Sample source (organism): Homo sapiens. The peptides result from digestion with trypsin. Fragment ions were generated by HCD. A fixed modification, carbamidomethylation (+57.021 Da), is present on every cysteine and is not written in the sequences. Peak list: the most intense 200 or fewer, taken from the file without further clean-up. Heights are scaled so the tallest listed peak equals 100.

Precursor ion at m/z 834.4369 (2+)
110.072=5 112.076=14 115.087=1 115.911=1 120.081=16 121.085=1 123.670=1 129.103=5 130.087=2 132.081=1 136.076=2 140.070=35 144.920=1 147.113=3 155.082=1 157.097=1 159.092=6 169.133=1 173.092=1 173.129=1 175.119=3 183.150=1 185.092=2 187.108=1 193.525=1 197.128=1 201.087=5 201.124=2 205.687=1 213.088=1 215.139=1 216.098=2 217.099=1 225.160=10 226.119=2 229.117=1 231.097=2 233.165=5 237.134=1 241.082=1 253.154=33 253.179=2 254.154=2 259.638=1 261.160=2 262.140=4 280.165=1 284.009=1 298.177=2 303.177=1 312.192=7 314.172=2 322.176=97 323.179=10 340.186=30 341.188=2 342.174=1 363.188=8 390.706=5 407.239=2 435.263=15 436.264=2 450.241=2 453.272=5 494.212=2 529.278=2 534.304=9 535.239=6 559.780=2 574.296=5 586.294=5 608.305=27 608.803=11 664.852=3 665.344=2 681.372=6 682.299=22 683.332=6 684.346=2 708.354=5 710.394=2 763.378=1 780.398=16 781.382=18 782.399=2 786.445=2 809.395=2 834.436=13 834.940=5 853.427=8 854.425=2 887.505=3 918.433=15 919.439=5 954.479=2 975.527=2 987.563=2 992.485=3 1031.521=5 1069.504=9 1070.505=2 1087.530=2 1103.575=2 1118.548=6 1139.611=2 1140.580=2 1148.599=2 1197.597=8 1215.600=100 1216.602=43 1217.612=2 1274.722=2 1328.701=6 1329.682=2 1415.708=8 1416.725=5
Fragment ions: 110.072: imm(H), 112.076: a1, 120.081: imm(F), 121.085: imm(F) 13C, 129.103: y1-H2O, 130.087: y1-NH3, 140.070: b1, 147.113: y1, 157.097: PS-CO internal, 173.129: LS-CO internal, 185.092: PS internal, 201.124: LS internal, 225.160: a2, 237.134: HV internal, 253.154: b2, 262.140: y2, 280.165: SLP-H2O internal, 298.177: SLP internal, 312.192: a3, 322.176: b3-H2O, 323.179: b3-H2O 13C, 340.186: b3, 341.188: b3 13C, 363.188: y3, 435.263: b4-H2O, 436.264: b4-H2O 13C, 453.272: b4, 534.304: PSLHV internal, 535.239: y5, 559.780: y10 2+, 608.305: y11 2+, 608.803: y11 2+ 13C, 664.852: y12 2+, 681.372: PSLHVF internal, 682.299: y6, 708.354: y13 2+, 763.378: y7-H2O, 781.382: y7, 834.436: p 2+, 834.940: p 2+ 13C, 887.505: b8, 918.433: y8, 919.439: y8 13C, 1031.521: y9, 1118.548: y10, 1197.597: y11-H2O, 1215.600: y11, 1216.602: y11 13C, 1217.612: y11 13C2, 1328.701: y12, 1415.708: y13
Best hit: [Acetyl]-PLSLPSLHVFGDTDK 0.99
Molecular formula: C76H118N18O24; Precursor mass error: +1.6 ppm; Cleavages seen: 13 of 14; From protein: Esterase OVCA2 (OVCA2, Q8WZ82); Position in protein: 166-180